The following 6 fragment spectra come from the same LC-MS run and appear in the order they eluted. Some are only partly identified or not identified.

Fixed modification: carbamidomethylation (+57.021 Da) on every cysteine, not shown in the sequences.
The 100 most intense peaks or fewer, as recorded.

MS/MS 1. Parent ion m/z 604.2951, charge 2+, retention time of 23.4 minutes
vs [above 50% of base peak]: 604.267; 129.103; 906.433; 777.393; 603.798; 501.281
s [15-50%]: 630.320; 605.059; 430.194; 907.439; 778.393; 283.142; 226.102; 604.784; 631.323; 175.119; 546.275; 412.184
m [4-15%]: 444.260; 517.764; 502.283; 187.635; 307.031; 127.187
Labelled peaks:
m/z 175.119: y1 +R
m/z 444.260: y4 +PTA
m/z 501.281: y5 +G
m/z 630.320: y6 +E
m/z 777.393: y7 +F
m/z 906.433: y8 +E
m/z 517.764: y9^2 +K
m/z 546.275: y10^2 +G
m/z 430.194: b4
m/z 283.142: b3-H2O
m/z 412.184: b4-H2O
m/z 502.283: y5 iso1
m/z 631.323: y6 iso1
m/z 778.393: y7 iso1
m/z 907.439: y8 iso1
Potential peptides:
  DGKEFEGPTAR with an M+1 precursor (99%)
Modifications: none; Molecular formula: C51H79N15O19; Theoretical neutral mass: 1205.5677 Da; Intensity explained: 58%; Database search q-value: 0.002; Organism: Pogona vitticeps; Precursor neutral mass: 1206.576 Da (M+1 peak); Order not shown by the fragments: P8-A10

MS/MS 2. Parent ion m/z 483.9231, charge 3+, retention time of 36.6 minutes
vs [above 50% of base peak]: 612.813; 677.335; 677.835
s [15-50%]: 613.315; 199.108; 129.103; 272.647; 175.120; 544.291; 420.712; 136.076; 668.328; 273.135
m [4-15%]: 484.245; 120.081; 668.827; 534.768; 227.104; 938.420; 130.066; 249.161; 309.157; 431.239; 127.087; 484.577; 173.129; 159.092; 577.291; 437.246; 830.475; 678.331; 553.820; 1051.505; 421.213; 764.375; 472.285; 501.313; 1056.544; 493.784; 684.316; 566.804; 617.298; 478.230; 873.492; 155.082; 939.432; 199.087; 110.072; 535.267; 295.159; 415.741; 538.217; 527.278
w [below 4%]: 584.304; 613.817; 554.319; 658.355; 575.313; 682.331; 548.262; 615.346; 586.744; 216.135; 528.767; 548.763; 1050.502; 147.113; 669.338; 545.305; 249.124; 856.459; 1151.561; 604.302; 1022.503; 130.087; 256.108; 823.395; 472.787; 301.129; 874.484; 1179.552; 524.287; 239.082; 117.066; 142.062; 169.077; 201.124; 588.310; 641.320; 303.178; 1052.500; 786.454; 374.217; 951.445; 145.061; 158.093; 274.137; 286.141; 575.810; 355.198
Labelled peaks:
m/z 147.113: y1 +K
m/z 501.313: y4 +PKE
m/z 615.346: y5 +N
m/z 786.454: y6 +K[+43.0058]
m/z 873.492: y7 +S
m/z 437.246: y7^2
m/z 493.784: y8^2 +I
m/z 575.313: y9^2 +Y
m/z 301.129: b2 +NW
m/z 129.103: y1-H2O
m/z 130.087: y1-NH3
m/z 130.066: y2-NH3^2
m/z 856.459: y7-NH3
m/z 566.804: y9-NH3^2
m/z 273.135: a2
m/z 136.076: imm. Y
m/z 159.092: imm. W
m/z 274.137: a2 iso1
m/z 575.810: y9^2 iso1
Potential peptides:
  NWYISK[+43.0058]NPKEK (20%)
  NWYISKNPK[+43.0058]EK (15%)
Precursor neutral mass: 1448.747 Da

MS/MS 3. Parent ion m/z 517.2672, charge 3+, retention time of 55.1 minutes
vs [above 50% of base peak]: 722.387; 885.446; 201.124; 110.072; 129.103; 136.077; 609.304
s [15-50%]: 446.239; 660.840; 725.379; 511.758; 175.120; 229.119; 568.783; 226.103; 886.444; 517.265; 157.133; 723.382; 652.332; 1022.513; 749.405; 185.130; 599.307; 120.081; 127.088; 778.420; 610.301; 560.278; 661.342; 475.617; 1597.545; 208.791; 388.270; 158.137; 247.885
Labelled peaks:
m/z 175.120: y1 +R
m/z 446.239: y4 +EAA
m/z 609.304: y5 +Y
m/z 722.387: y6 +I
m/z 885.446: y7 +Y
m/z 1022.513: y8 +H
m/z 511.758: y8^2
m/z 568.783: y9^2 +N
m/z 660.840: y11^2 +AL
m/z 229.119: b2 +VE
m/z 201.124: a2
m/z 157.133: AL-CO internal
m/z 185.130: AL internal
m/z 110.072: imm. H
m/z 136.077: imm. Y
m/z 661.342: y11^2 iso1
m/z 886.444: y7 iso1
Potential peptides:
  VEALNHYIYEAAR with an M+1 precursor (99%)
Modifications: none; Molecular formula: C70H105N19O21; Theoretical neutral mass: 1547.7732 Da; Intensity explained: 64%; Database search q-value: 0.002; Organism: Pogona vitticeps; Precursor neutral mass: 1548.780 Da (M+1 peak); Order not shown by the fragments: V1-E2, A3-L4, E10-A12

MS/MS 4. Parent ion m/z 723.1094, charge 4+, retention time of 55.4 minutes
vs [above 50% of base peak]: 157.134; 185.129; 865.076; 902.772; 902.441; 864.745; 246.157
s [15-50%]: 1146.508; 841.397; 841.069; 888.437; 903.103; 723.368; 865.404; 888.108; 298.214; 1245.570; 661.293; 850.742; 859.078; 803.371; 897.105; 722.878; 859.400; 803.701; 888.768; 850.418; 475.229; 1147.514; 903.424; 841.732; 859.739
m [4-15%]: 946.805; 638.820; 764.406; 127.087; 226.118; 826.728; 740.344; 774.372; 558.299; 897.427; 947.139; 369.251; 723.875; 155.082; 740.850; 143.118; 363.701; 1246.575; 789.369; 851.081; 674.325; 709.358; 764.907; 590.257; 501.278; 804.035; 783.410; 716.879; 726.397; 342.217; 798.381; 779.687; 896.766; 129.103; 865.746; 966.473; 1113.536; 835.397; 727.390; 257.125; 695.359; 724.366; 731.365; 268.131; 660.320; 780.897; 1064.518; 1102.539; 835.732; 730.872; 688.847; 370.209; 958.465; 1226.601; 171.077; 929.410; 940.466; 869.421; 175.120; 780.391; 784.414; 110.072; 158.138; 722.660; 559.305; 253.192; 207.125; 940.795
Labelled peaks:
m/z 175.120: y1 +R
m/z 246.157: y2 +A
m/z 475.229: y4 +ND
m/z 590.257: y5 +D
m/z 661.293: y6 +A
m/z 774.372: y7 +L
m/z 903.424: y8 +E
m/z 1146.508: y10 +NE
m/z 1245.570: y11 +V
m/z 740.344: y13^2 +PH
m/z 779.687: y20^3
m/z 803.371: y21^3 +A
m/z 841.069: y22^3 +L
m/z 864.745: y23^3 +A
m/z 902.441: y24^3 +L
m/z 185.129: b2 +AL
m/z 298.214: b3 +L
m/z 369.251: b4 +A
m/z 157.134: a2
m/z 110.072: imm. H
m/z 158.138: a2 iso1
m/z 740.850: y13^2 iso1
m/z 803.701: y21^3 iso1
m/z 804.035: y21^3 iso2
m/z 841.397: y22^3 iso1
m/z 841.732: y22^3 iso2
m/z 865.076: y23^3 iso1
m/z 865.404: y23^3 iso2
m/z 902.772: y24^3 iso1
m/z 903.103: y24^3 iso2
m/z 1147.514: y10 iso1
m/z 1246.575: y11 iso1
Potential peptides:
  ALLALAK[+43.0058]GDRDENPHVNEELADNDAR (85%)
Modifications: carbamylation on K7; Molecular formula: C119H193N39O45; Theoretical neutral mass: 2888.4013 Da; Error: +2.5 ppm; Intensity explained: 55%; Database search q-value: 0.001; Organism: Pogona vitticeps; Precursor neutral mass: 2888.408 Da; Order not shown by the fragments: A1-L2, K7-N13, P14-H15, N17-E18, N23-D24

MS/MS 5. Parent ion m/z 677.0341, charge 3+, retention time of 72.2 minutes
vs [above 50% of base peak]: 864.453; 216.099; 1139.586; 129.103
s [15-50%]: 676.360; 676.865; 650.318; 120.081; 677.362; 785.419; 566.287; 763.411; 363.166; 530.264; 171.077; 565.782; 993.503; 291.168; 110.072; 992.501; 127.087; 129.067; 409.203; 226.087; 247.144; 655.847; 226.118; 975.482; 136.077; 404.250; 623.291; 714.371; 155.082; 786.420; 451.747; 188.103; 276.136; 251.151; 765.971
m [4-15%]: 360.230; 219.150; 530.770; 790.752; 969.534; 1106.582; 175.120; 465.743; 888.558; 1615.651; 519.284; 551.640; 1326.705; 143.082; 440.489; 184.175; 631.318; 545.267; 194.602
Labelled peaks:
m/z 175.120: y1 +R
m/z 530.264: y4 +EPE
m/z 714.371: y6 +AL
m/z 785.419: y7 +A
m/z 969.534: y9 +AI
m/z 1326.705: y12 +DLE
m/z 251.151: b2 +HI
m/z 409.203: b7^2
m/z 465.743: b8^2 +L
m/z 565.782: b10^2 +EA
m/z 110.072: imm. H
m/z 566.287: b10^2 iso1
m/z 786.420: y7 iso1
Potential peptides:
  HISVHQDLEAIAALEPER with an M+1 precursor (90%)
Modifications: none; Molecular formula: C88H142N26O29; Theoretical neutral mass: 2027.0436 Da; Intensity explained: 19%; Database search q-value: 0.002; Organism: Pogona vitticeps; Precursor neutral mass: 2028.080 Da (M+1 peak); Order not shown by the fragments: H1-I2, S3-Q6, A13-L14, E15-E17

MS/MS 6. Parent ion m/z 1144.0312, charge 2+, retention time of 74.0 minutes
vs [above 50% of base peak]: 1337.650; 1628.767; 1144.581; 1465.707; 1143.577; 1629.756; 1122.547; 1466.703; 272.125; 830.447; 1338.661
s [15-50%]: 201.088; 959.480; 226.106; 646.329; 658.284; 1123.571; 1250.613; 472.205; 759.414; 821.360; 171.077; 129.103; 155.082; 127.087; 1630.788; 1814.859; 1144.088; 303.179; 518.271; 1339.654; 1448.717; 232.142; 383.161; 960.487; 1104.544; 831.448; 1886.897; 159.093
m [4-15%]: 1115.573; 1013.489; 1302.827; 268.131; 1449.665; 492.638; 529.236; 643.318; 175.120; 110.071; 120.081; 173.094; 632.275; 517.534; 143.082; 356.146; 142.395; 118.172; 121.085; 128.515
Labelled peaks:
m/z 175.120: y1 +R
m/z 232.142: y2 +G
m/z 303.179: y3 +A
m/z 518.271: y5 +NT
m/z 646.329: y6 +Q
m/z 759.414: y7 +L
m/z 830.447: y8 +A
m/z 959.480: y9 +E
m/z 1122.547: y10 +Y
m/z 1250.613: y11 +Q
m/z 1337.650: y12 +S
m/z 1465.707: y13 +Q
m/z 1628.767: y14 +Y
m/z 1814.859: y15 +W
m/z 201.088: b2 +AE
m/z 272.125: b3 +A
m/z 472.205: b5 +EA
m/z 658.284: b6 +W
m/z 821.360: b7 +Y
m/z 1104.544: y10-H2O
m/z 383.161: b4-H2O
m/z 173.094: a2
m/z 159.093: imm. W
m/z 831.448: y8 iso1
m/z 960.487: y9 iso1
m/z 1338.661: y12 iso1
m/z 1339.654: y12 iso2
m/z 1466.703: y13 iso1
Potential peptides:
  AEAEAWYQSQYEALQNTAGR with an M+1 precursor (99%)
Modifications: none; Molecular formula: C99H144N28O35; Theoretical neutral mass: 2285.0349 Da; Intensity explained: 61%; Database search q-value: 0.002; Organism: Pogona vitticeps; Precursor neutral mass: 2286.048 Da (M+1 peak); Order not shown by the fragments: A1-E2, E4-A5, N16-T17

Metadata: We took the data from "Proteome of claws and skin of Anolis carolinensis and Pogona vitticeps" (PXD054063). The study covers Anolis carolinensis and Pogona vitticeps. The sample: material: back skin. Protease for the digest: trypsin. Fragmentation: HCD; instrument: Orbitrap Exploris 480.